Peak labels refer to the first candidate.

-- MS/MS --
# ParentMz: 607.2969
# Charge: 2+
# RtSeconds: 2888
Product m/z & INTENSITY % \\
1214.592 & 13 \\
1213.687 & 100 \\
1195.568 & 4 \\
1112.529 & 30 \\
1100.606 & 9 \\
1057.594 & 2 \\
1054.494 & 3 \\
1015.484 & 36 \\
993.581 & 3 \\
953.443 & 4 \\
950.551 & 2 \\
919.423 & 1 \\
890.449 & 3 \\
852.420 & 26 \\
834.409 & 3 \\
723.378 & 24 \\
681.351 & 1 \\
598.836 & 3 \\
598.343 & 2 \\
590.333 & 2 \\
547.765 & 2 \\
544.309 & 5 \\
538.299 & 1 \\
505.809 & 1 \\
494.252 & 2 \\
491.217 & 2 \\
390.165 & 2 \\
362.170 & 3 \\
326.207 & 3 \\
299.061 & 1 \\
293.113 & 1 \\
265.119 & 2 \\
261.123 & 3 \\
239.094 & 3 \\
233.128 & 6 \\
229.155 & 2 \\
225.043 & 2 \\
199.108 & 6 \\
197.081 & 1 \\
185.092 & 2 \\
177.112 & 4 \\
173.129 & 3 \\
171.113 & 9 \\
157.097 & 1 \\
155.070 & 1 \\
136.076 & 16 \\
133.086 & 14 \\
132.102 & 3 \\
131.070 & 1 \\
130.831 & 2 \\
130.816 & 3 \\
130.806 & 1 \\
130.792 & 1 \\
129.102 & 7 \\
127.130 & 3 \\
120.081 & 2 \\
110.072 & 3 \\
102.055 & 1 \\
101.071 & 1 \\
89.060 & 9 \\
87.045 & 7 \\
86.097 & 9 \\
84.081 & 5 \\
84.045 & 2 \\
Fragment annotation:
132.102,y_1 +L
538.299,y_4 +RSY
723.378,y_6 +GQ
852.420,y_7 +E
1015.484,y_8 +Y
1112.529,y_9 +P
199.108,b_2 +TP
362.170,b_3 +Y
491.217,b_4 +E
919.423,b_8
834.409,y_7-H2O
547.765,y_9-H2O(2+)
171.113,a_2
390.165,PYE internal
84.045,immonium E-H2O
86.097,immonium L/I
101.071,immonium Q
102.055,immonium E
136.076,immonium Y
Peptide: TPYEGQRSYL (confidence 99%)
Modifications: none
Formula: C54H80N14O18
Theoretical neutral mass: 1212.5775 Da
Bond coverage: 7 of 9
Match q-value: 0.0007
Organism: Homo sapiens

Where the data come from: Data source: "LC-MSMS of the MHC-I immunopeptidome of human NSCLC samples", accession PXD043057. Sample source (organism): Homo sapiens. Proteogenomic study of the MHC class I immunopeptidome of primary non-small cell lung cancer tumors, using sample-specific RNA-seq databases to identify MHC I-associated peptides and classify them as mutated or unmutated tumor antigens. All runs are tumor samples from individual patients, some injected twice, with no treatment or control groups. Recorded for this sample: material: lung tumor tissue; clinical group: non-small cell lung carcinoma; extract: MHC class I immunoprecipitation (W6/32), eluted peptides. Keep in mind that nobody digested this sample with a protease before measuring it. Acquired on orbitrap.